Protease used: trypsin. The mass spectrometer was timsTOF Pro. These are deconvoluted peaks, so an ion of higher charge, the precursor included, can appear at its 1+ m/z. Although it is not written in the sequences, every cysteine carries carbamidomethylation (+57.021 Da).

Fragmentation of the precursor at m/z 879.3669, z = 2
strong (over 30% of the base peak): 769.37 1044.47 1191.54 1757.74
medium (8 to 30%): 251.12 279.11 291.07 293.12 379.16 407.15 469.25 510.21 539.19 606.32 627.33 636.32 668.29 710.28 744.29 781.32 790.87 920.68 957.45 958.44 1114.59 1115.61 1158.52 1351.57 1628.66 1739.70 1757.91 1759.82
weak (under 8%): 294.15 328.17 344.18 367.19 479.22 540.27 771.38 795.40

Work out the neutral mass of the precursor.
Multiplying (m/z − 1.00728) by 2 gives a neutral mass of 1756.719 Da.

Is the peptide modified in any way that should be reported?
No modification to report.

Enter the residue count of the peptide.
14 residues in total.

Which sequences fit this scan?
GGYECFSGMYHFFR
Posterior probability: 0.99

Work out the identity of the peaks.
a(4) = 379.16; b(4) = 407.15; y(3) = 469.25; y(7)^2+ = 479.22; y(4) = 606.32; y(5) = 769.37; y(7) = 957.45; y(8) = 1044.47; y(9) = 1191.54; y(10) = 1351.57

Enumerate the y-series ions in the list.
y3, y4, y5, y7, y8, y9 and y10.

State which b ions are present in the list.
b4.

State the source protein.
Serine/threonine/tyrosine interacting-like 1 (Styxl1, Q9DAR2), residues 137 to 150.